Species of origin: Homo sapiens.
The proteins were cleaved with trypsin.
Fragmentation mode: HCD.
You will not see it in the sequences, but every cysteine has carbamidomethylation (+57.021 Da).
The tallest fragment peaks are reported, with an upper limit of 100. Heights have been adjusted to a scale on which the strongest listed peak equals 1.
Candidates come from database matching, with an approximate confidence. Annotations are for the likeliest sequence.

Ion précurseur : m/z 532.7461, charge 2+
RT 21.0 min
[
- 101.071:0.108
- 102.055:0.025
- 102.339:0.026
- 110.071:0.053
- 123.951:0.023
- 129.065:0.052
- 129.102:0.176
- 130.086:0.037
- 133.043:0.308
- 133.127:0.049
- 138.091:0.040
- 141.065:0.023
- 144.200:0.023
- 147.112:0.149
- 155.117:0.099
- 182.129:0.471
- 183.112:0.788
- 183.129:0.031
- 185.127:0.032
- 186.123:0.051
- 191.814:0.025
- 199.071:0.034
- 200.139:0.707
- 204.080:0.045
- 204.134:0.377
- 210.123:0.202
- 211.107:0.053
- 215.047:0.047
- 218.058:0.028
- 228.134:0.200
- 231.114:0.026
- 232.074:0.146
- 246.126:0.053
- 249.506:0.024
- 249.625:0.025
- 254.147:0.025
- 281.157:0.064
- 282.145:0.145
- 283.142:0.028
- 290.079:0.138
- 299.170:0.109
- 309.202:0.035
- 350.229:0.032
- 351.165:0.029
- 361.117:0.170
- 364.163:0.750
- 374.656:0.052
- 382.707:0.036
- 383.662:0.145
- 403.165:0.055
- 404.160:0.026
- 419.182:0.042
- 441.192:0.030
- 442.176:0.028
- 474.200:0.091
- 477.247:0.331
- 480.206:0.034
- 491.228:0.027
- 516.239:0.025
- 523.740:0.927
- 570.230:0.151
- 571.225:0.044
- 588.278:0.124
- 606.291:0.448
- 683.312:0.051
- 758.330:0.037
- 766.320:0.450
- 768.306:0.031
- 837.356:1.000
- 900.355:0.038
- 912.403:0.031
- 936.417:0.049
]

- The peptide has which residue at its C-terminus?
  Lysine, K.

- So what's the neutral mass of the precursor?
  Computed: 1063.478 Da. Method: (m/z − 1.00728) × 2.

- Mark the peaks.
  147.11 = y1 +K; 204.13 = y2 +G; 364.16 = y3 +C; 477.25 = y4 +I; 606.29 = y5 +E; 766.32 = y6 +C; 383.66 = y6²⁺; 837.36 = y7 +A; 419.18 = y7²⁺; 936.42 = y8 +V; 228.13 = b2 +QV; 299.17 = b3 +A; 129.10 = y1-H2O; 130.09 = y1-NH3; 186.12 = y2-H2O; 588.28 = y5-H2O; 374.66 = y6-H2O²⁺; 210.12 = b2-H2O; 211.11 = b2-NH3; 281.16 = b3-H2O; 282.15 = b3-NH3; 441.19 = b4-H2O; 442.18 = b4-NH3; 570.23 = b5-H2O; 683.31 = b6-H2O; 900.36 = b8-H2O; 101.07 = a1; 200.14 = a2; 523.74 = precursor-H2O²⁺; 204.08 = internal-AC-CO; 218.06 = internal-CG; 232.07 = internal-AC; 290.08 = internal-CE; 361.12 = internal-ACE; 403.17 = internal-CEI; 474.20 = internal-ACEI; 102.06 = Imm-E; 133.04 = Imm-C(cam)

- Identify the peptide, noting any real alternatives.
  QVACEICGK (0.99)

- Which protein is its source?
  POZ-, AT hook-, and zinc finger-containing protein 1 (PATZ1, Q9HBE1), residues 354 to 362.

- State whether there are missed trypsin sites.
  None were missed.